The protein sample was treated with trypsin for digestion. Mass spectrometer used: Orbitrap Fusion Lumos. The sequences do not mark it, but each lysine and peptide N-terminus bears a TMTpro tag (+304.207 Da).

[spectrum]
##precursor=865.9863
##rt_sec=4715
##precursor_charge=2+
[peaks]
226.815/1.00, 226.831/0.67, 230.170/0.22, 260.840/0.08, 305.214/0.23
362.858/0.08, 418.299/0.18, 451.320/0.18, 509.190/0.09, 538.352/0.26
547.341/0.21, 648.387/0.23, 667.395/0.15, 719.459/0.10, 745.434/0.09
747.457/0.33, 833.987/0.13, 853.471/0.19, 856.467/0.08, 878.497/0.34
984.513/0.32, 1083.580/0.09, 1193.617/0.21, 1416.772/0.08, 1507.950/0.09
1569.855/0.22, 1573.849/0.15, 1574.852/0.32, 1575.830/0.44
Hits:
* LETVMWESK (99%)
Mods: only the fixed ones
Precursor error: +0.6 ppm
Backbone bonds with an ion: 8 of 8
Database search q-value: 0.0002
Annotated peaks: 305.21 (intact tag), 418.30 (b1), 451.32 (y1), 538.35 (y2), 547.34 (b2), 648.39 (b3), 667.40 (y3), 719.46 (a4), 747.46 (b4), 853.47 (y4), 878.50 (b5), 984.51 (y5), 1083.58 (y6), 1193.62 (b7)